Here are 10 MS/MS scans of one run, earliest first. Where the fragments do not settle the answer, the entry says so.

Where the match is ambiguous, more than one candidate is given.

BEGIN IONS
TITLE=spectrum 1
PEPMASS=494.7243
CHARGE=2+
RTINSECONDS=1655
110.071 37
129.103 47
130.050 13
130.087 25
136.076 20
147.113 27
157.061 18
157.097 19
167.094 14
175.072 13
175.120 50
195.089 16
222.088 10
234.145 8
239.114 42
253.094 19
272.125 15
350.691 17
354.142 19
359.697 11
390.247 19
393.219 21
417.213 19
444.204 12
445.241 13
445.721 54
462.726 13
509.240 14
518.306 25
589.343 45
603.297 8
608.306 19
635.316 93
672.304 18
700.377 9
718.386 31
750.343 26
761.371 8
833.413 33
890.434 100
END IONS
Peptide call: [Acetyl]-M[Oxidation]DHIASEK (confidence 0.55); else THDPTFDR (confidence 0.15)
The fragments do not clearly separate these candidates.
Assigned peaks, taking the likeliest candidate:
110.07: immonium H
129.10: y1-18
130.09: y1-17
147.11: y1
462.73: parent-64^2

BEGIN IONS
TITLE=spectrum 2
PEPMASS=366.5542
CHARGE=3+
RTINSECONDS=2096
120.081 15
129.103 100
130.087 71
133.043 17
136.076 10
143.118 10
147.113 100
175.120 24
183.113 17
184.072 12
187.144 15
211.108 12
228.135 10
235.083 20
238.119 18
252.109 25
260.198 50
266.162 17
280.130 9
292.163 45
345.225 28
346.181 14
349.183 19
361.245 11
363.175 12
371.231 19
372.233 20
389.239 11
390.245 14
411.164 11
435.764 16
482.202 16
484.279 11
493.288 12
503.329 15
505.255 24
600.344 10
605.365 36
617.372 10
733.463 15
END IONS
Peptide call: LNHKPFTIK (confidence 0.99)
Modifications: none; Elemental formula: C52H84N14O12; Order not fixed by the main ion series: L1-N2, P5-F6
Assigned peaks:
120.08: immonium F
129.10: y1-18
130.09: y1-17
147.11: y1
211.11: b2-17
228.14: b2
260.20: y2
361.25: y3
435.76: y7^2
493.29: b4
605.37: y5
733.46: y6
Looks chimeric with: SAHDALC[Carbamidomethyl]AVR/3 at m/z 367.18, with y1 175.12, y3 345.23, b4 411.16, b5 482.20, y4 505.26

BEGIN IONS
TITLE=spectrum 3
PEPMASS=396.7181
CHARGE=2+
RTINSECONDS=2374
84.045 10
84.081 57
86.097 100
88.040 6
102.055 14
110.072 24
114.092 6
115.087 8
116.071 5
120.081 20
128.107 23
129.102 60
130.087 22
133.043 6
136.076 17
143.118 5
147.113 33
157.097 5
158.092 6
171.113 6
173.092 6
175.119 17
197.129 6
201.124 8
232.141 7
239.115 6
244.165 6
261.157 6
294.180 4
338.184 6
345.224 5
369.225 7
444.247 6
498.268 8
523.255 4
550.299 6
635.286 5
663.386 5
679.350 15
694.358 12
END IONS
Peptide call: LGVAMSSK (confidence 0.98)
Modifications: none; Elemental formula: C33H61N9O11S; Order not fixed by the main ion series: A4-S7
Assigned peaks:
84.08: immonium K-17
86.10: immonium L/I
129.10: y1-18
130.09: y1-17
143.12: a2
147.11: y1
171.11: b2
523.26: y5
679.35: y7

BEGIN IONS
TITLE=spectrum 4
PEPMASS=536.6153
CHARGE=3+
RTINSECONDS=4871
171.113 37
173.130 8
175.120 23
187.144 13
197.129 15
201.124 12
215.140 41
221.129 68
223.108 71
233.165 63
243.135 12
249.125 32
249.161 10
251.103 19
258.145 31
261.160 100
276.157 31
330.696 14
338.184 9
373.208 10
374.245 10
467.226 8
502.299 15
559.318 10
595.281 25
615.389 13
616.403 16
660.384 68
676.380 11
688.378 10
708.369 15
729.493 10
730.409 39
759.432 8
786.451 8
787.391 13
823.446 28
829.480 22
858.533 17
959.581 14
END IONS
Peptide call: TKEEALDILQEYR (confidence 0.90)
Modifications: none; Elemental formula: C70H114N18O25; Order not fixed by the main ion series: T1-D7
Assigned peaks:
175.12: y1
338.18: y2
467.23: y3
595.28: y4
708.37: y5
787.39: b7
Looks chimeric with: ITEISLVAVK/2 at m/z 536.84, with b2 215.14, y6 616.40, y7 729.49, y8 858.53, y9 959.58

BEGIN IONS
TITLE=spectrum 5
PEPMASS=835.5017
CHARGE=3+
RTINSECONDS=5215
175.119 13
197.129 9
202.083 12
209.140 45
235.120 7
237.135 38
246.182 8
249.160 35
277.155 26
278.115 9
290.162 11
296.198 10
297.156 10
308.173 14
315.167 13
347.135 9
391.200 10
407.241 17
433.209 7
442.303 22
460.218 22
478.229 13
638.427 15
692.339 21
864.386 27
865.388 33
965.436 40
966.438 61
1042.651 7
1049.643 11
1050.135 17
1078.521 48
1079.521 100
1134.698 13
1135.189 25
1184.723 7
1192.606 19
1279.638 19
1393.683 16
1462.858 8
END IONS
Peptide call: HVAVPVDRPVPVPVPHAVPVPVVK (confidence 0.90)
Modifications: none; Elemental formula: C119H194N32O27; Order not fixed by the main ion series: H1-V2, P5-V14, P15-V18, P19-V20, P21-V22, V23-K24
Assigned peaks:
209.14: a2
237.14: b2
246.18: y2
290.16: b3-18
296.20: int(VPV)
308.17: b3
407.24: b4
442.30: y4
638.43: y6
1042.65: y10
1049.64: y20^2
1462.86: b14

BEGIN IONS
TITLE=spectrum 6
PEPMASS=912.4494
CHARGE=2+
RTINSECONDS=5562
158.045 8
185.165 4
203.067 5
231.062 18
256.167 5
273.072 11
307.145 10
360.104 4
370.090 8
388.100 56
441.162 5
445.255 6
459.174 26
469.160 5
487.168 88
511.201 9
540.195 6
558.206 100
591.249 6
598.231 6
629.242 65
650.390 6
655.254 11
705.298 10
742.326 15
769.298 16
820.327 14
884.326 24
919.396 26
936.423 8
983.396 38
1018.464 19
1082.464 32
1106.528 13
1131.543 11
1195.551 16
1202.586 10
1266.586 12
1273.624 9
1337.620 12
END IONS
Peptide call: LVGADYVGIGGDFDGVNR (confidence 0.60)
Assigned peaks:
185.17: a2
445.26: y4
919.40: y9-17
936.42: y9
1106.53: y11

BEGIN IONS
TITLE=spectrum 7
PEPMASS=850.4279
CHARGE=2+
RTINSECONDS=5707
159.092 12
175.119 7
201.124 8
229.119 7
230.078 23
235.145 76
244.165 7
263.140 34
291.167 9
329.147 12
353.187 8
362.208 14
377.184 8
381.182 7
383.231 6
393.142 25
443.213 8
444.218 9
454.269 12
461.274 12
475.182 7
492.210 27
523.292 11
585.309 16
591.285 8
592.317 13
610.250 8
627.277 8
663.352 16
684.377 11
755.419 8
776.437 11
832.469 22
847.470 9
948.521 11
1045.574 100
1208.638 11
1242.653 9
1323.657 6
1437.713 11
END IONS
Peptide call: YVNDYPTALAMVASGK (confidence 0.90)
Modifications: none; Elemental formula: C76H118N18O24S; Order not fixed by the main ion series: Y1-V2, S14-K16
Assigned peaks:
230.08: int(ND)
235.15: a2
263.14: b2
291.17: y3
329.15: int(VND)
362.21: y4
377.18: b3
383.23: int(PTAL)
393.14: int(NDY)
454.27: int(PTALA)
461.27: y5
475.18: b4-17
492.21: b4
523.29: y11^2
585.31: int(PTALAM)
592.32: y6
663.35: y7
776.44: y8
847.47: y9
948.52: y10
1045.57: y11
1208.64: y12
1323.66: y13
1437.71: y14

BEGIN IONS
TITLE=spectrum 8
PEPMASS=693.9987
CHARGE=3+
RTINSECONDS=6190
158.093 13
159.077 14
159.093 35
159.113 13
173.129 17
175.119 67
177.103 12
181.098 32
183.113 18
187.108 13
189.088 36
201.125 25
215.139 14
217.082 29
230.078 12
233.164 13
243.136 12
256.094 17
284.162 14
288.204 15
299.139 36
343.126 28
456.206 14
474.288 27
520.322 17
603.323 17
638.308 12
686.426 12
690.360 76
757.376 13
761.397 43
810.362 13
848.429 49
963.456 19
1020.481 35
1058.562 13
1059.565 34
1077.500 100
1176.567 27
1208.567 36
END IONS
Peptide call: DTGSITSLEVGGDSASEWLR (confidence 0.99)
Modifications: none; Elemental formula: C87H138N24O35; Order not fixed by the main ion series: D1-T2, G3-E9
Assigned peaks:
158.09: y1-17
159.08: int(TG)
159.09: immonium W
173.13: int(SI-28)
175.12: y1
183.11: int(SI-18)
189.09: a2
201.13: int(SI)
215.14: int(IT)
217.08: b2
230.08: int(GGD)
243.14: int(LE)
256.09: b3-18
288.20: y2
343.13: b4-18
456.21: b5-18
474.29: y3
603.32: y4
690.36: y5
757.38: b8-18
761.40: y6
848.43: y7
963.46: y8
1020.48: y9
1077.50: y10
1176.57: y11

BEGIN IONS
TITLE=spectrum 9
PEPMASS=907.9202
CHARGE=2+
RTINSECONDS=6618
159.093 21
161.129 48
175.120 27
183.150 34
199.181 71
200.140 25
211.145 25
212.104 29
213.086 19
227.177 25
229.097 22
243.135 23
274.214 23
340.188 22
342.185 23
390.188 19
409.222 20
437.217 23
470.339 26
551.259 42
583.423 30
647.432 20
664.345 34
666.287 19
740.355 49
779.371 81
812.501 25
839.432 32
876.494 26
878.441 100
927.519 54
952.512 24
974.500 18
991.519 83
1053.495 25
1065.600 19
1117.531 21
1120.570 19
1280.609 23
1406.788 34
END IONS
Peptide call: ASM[Oxidation]QTNLMEILTC[Carbamidomethyl]MR (confidence 0.60)
Assigned peaks:
175.12: y1
1053.50: y8
1280.61: y10

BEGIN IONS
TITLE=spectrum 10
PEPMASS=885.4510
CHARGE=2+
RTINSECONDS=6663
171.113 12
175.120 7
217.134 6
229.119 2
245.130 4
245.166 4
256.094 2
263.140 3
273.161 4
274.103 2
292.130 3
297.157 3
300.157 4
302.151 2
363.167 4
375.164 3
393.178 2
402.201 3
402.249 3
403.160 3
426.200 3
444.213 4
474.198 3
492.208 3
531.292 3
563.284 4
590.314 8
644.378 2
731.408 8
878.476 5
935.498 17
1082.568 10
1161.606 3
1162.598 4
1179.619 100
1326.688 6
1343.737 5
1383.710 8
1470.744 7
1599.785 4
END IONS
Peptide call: AVESGFPFGFSLEQVR (confidence 0.99)
Modifications: none; Elemental formula: C82H120N20O24; Order not fixed by the main ion series: A1-V2, Q14-V15
Assigned peaks:
171.11: b2
175.12: y1
217.13: int(FP-28)
229.12: int(VE)
245.13: int(FP)
256.09: int(ESG-18)
274.10: int(ESG)
292.13: int(SGF)
300.16: b3
302.15: int(GFP)
402.25: y3
426.20: b5-18
444.21: b5
531.29: y4
590.31: y10^2
644.38: y5
731.41: y6
878.48: y7
935.50: y8
1082.57: y9
1161.61: y10-18
1162.60: y10-17
1179.62: y10
1326.69: y11
1383.71: y12
1470.74: y13
1599.79: y14

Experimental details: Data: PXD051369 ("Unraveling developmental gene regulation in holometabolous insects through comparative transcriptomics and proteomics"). This sample is of Bombyx mori origin. Conditions of this sample: material: whole animal; time: pupa, day 3 post-pupation; stage: pupa. The digesting enzyme was trypsin. MS/MS on Orbitrap Exploris 480, fragmentation by HCD.